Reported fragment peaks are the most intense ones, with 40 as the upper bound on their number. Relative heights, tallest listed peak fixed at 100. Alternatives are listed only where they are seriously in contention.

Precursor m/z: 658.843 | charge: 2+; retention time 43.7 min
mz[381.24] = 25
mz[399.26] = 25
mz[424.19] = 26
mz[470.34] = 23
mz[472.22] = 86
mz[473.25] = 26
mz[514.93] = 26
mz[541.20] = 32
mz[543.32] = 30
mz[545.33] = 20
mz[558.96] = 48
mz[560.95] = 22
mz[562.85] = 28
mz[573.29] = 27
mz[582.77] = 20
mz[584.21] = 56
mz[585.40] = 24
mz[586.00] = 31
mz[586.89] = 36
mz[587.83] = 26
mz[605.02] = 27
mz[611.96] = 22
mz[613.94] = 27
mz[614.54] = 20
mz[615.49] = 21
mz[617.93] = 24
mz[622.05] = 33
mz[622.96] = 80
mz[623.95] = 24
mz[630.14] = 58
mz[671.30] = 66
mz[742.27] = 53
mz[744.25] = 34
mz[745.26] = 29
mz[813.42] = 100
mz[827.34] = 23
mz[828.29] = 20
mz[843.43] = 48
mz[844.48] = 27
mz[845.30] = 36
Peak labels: 472.22 -> y4, 473.25 -> y4 iso1, 543.32 -> y5, 545.33 -> a5, 558.96 -> y10(2+), 573.29 -> b5, 615.49 -> y11(2+), 630.14 -> y6, 744.25 -> y7, 827.34 -> b8-18, 843.43 -> y8, 844.48 -> y8 iso1, 845.30 -> b8
Call: SLC[Carbamidomethyl]IVNSAPEVK
Chance of being right: 0.99
Molecular formula: C56H97N15O19S
Intensity explained: 34%
Cleavages seen: 7 of 11
Protein: Hydrolase, alpha/beta fold family (PP_4540, Q88EC6)
Residues: 112-123
Observed mass: 1315.671 Da
Order not shown by the fragments: C3-I4, P9-K12

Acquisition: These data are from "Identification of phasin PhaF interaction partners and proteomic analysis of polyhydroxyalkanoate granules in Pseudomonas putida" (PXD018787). Sampled organism(s): Pseudomonas putida KT2440. Recorded for this sample: strain: KT2440; material: PHA granules; medium: M63 nitrogen-limited minimal medium with 15 mM sodium octanoate; time: 24 hours; extract: glycerol gradient granule isolation. Cleavage enzyme: trypsin. Instrument and fragmentation method: LTQ Orbitrap Velos, CID. The fragment scans are low resolution (about ±0.5 m/z).